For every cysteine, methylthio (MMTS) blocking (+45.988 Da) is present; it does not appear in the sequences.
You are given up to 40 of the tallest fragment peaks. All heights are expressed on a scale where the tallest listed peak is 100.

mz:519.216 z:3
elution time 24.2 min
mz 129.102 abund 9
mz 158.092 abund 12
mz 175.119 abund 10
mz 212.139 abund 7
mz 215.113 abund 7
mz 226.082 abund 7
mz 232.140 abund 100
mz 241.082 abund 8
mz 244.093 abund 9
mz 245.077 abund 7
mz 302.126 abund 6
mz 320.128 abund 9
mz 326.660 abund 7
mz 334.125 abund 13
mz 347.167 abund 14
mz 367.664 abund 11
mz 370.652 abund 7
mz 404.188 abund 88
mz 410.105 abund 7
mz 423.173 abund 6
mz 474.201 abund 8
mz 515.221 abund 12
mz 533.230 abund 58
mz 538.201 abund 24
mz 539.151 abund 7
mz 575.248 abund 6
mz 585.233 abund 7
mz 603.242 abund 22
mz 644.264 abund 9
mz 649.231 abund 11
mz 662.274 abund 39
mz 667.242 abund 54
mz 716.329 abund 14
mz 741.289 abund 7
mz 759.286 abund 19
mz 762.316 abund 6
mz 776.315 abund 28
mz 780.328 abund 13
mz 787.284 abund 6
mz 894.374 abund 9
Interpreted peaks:
- 175.119: y1
- 232.140: y2
- 347.167: y3
- 404.188: y4
- 533.230: y5
- 662.274: y6
- 776.315: y7
- 423.173: b3
- 538.201: b4
- 667.242: b5
- 334.125: b5^2
- 780.328: b6
- 894.374: b7
- 158.092: y1-NH3
- 215.113: y2-NH3
- 515.221: y5-H2O
- 644.264: y6-H2O
- 759.286: y7-NH3
- 212.139: b2-CH4SO
- 474.201: b4-CH4SO
- 603.242: b5-CH4SO
- 649.231: b5-H2O
- 716.329: b6-CH4SO
- 762.316: b6-H2O
- 226.082: int(NE-H2O)
- 244.093: int(NE)
- 245.077: int(DE)
- 410.105: int(M[+15.9949]M[+15.9949]D)
- 539.151: int(M[+15.9949]M[+15.9949]DE)
Assignment: KM[+15.9949]M[+15.9949]DELNEEGDGR - near certain
Modifications: oxidation on M2 and oxidation on M3
Chemical formula: C59H98N18O27S2
Intensity explained: 88%
Bonds covered: 10 of 12
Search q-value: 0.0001
Source protein: Cation-transporting ATPase (AXG93_1200s1680, A0A176WM28)
Protein positions: 962-974

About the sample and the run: In terms of species, the sample is from Marchantia polymorpha. The digest was prepared with trypsin. The measurements used Orbitrap Exploris 480 as the mass spectrometer and HCD for fragmentation.